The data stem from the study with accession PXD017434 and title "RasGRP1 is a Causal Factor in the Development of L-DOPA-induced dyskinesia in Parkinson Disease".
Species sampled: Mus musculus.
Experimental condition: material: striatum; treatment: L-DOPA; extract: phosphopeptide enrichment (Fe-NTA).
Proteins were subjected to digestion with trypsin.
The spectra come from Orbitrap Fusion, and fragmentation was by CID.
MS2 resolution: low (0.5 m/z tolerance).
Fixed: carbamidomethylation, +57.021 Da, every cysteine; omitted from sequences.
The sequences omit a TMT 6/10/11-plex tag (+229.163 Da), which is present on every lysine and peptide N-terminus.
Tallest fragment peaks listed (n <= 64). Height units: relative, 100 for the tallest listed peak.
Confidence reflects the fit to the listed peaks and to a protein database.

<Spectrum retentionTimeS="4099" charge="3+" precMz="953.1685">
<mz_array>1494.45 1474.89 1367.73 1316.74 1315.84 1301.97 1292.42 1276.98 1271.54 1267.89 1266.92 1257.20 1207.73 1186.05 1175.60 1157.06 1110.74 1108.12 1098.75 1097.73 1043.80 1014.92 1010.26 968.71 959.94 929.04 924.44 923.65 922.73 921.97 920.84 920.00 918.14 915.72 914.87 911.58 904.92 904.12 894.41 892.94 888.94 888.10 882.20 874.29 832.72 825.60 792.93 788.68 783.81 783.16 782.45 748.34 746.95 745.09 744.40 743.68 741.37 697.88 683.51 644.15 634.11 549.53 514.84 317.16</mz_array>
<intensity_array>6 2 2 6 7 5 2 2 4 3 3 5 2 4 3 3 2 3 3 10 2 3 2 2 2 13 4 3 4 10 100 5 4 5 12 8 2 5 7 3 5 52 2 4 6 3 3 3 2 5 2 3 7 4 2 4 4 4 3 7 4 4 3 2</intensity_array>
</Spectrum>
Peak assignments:
  744.40 y5
  911.58 y6 +S[+79.9663]
  317.16 b1 +S
  894.41 y6-NH3
  697.88 b10-H3PO4++
  1157.06 b16-H3PO4++
  1097.73 b7-H3PO4 or b14-NH3++
  920.84 prec-H3PO4+++
Best hit: SPGEAKS[+79.9663]PAEPKS[+79.9663]PAEAK
Estimated confidence: very likely
Not ruled out: S[+79.9663]PGEAKSPAEPKS[+79.9663]PAEAK (long shot)
The peaks do not settle the modification site.
Modifications: phosphorylation on S7 and phosphorylation on S13 | Calculated monoisotopic mass: 2856.4847 Da | Precursor error: -0.4 ppm | Bond coverage: 3 of 17 | Protein: Neurofilament heavy polypeptide (Nefh, P19246) | Observed mass: 2856.484 Da | Residues whose order the peaks leave open: P2-K12, P14-K18